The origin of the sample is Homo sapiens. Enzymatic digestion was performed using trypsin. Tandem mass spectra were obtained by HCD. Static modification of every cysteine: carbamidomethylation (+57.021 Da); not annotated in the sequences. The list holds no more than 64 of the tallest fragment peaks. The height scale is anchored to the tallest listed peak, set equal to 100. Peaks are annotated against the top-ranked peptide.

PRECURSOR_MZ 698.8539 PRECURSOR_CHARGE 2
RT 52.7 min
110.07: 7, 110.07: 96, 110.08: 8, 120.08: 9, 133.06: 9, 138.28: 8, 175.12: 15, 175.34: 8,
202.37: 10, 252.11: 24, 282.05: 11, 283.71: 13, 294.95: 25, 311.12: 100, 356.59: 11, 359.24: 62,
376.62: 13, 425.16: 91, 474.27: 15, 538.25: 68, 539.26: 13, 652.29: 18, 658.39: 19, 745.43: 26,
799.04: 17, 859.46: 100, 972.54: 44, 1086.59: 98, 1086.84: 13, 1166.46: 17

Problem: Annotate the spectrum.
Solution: [(859.46, "y(8)"), (311.12, "b(2)"), (1086.59, "y(10)"), (110.07, "H immonium"), (425.16, "b(3)"), (538.25, "b(4)"), (359.24, "y(3)"), (972.54, "y(9)"), (745.43, "y(7)"), (252.11, "int. HN"), (658.39, "y(6)"), (652.29, "b(5)"), (474.27, "y(4)"), (175.12, "y(1)")]

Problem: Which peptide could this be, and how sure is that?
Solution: (+42.01)-MHNLNSALDALR
Estimated probability: 0.99

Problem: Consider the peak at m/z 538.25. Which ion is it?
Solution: The ion at m/z 538.25 is b(4), corresponding to the first 4 residues (MHNL), charge 1+.